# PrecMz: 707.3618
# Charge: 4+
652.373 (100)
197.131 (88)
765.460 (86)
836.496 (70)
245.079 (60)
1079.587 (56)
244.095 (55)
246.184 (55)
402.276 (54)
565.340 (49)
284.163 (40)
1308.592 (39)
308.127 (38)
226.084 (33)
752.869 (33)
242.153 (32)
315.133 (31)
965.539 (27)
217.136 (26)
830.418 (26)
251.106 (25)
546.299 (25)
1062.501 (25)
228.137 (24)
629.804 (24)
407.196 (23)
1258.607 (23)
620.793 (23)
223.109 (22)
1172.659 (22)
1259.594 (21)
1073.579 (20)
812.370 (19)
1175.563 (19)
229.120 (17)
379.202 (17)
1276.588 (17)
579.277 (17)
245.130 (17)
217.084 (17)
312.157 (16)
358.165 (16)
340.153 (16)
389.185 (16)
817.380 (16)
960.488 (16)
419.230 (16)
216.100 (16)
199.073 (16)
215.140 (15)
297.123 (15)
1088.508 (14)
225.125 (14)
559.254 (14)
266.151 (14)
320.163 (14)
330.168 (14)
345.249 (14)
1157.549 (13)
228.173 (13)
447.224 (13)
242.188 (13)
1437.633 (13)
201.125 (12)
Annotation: 246.184 y2 | 345.249 y3 | 402.276 y4 | 565.340 y5 | 652.373 y6 | 765.460 y7 | 836.496 y8 | 965.539 y9 | 1079.587 y10 | 197.131 b2 | 284.163 b3 | 447.224 b4 | 546.299 b5 | 830.418 b7 | 1088.508 b11 | 1175.563 b12 | 1276.588 b13 | 752.869 b15++ | 817.380 b16++ | 228.173 y2-H2O | 266.151 b3-H2O | 1157.549 b12-H2O | 579.277 b12-H2O++ | 1258.607 b13-H2O | 629.804 b13-H2O++ | 419.230 a4 | 201.125 internal-LS | 215.140 internal-TI | 216.100 internal-NE-CO | 217.084 internal-DE-CO | 223.109 internal-SY-CO | 226.084 internal-NE-H2O | 228.137 internal-IN | 229.120 internal-ID | 244.095 internal-NE | 245.079 internal-DE | 251.106 internal-SY | 297.123 internal-NEA-H2O | 308.127 internal-SYG | 312.157 internal-TID-H2O | 315.133 internal-NEA | 320.163 internal-YGV | 330.168 internal-TID | 340.153 internal-IDE-H2O | 358.165 internal-IDE | 407.196 internal-SYGV | 1259.594 b13-H2O iso1
Top hit: PVSYVFHGGSGSTIDEINEALSYGVVK picked at isotope +1, 0.90
PTMs: none
Monoisotopic mass: 2824.3919 Da
Backbone bonds with an ion: 19 of 26
Residues the ladder does not order: P1-V2, F6-H7, G8-G11, I14-D15, V26-K27

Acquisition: The sample derives from Borreliella burgdorferi. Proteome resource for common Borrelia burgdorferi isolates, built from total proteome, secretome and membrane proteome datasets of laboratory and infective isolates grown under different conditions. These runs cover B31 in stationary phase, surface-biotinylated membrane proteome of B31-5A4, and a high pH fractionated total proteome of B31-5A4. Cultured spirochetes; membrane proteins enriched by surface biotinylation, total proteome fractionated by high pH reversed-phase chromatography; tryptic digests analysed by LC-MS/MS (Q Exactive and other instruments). Sample conditions: strain: B31; time: stationary phase; method: Q Exactive.